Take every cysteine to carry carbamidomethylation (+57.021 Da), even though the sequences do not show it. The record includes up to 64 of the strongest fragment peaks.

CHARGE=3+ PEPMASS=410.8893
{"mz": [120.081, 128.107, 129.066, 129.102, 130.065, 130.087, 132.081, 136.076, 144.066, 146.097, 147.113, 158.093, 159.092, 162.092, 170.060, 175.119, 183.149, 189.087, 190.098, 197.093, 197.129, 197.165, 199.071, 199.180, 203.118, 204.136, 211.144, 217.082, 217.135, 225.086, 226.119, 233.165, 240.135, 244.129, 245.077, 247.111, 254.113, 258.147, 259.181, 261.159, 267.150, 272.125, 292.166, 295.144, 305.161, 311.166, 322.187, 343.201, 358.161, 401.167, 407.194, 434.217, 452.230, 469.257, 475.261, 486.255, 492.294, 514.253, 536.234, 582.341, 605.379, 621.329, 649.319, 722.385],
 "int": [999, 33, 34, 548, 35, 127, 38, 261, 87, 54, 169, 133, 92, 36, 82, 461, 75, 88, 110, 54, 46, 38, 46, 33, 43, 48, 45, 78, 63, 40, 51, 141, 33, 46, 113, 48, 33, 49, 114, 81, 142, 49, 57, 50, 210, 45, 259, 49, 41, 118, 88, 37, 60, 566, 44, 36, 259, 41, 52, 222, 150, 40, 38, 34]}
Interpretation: YKDEILFFR (prob. 0.99)
Modifications: none; Explained intensity: 56%; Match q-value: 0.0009; Protein: DNA mismatch repair protein MutS (mutS, P61672); Protein's organism: Treponema denticola; Order not shown by the fragments: Y1-K2
Fragment matches:
| m/z | ion |
|---|---|
| 120.081 | imm F |
| 136.076 | imm Y |
| 158.093 | y1-NH3+ |
| 175.119 | y1+ |
| 217.082 | internal DE-CO |
| 233.165 | internal LF-CO |
| 244.129 | internal KD |
| 245.077 | internal DE |
| 261.159 | internal LF |
| 267.150 | internal FF-CO |
| 292.166 | b2+ |
| 295.144 | internal FF |
| 305.161 | y2-NH3+ |
| 322.187 | y2+ |
| 358.161 | internal DEI |
| 407.194 | b3+ |
| 452.230 | y3-NH3+ |
| 469.257 | y3+ |
| 486.255 | internal KDEI |
| 536.234 | b4+ |
| 582.341 | y4+ |
| 621.329 | a5+ |
| 649.319 | b5+ |

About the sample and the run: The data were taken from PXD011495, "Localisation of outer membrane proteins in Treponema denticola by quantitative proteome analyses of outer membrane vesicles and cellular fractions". Organism(s): Treponema denticola ATCC 35405. Recorded for this sample: strain: ATCC 35405. Proteins were digested with trypsin. MS2 spectra: HCD, acquired on Q Exactive.